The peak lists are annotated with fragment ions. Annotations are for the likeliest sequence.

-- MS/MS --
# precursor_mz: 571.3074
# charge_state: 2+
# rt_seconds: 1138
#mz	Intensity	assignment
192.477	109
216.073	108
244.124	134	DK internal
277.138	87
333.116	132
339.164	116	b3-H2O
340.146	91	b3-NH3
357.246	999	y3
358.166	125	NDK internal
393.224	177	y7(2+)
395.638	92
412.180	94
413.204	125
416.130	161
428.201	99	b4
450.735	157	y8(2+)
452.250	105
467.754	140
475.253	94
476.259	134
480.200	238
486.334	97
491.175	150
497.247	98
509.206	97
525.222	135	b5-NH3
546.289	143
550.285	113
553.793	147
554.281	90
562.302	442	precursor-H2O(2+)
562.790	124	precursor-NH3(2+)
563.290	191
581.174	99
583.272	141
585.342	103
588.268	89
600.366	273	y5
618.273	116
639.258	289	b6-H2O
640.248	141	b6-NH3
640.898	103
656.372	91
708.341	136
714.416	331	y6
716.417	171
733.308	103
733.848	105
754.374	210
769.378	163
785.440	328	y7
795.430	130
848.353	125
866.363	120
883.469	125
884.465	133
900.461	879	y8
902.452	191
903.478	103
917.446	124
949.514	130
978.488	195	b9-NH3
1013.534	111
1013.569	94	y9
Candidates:
  QLDANDKPLK	secure, 99%
Mods: none; Formula: C49H84N14O17; Theoretical neutral mass: 1140.6139 Da; Bond coverage: 6 of 9

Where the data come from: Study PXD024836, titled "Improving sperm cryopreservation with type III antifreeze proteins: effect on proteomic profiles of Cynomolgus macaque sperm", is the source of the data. Protease used: trypsin. The instrument used was timsTOF Pro.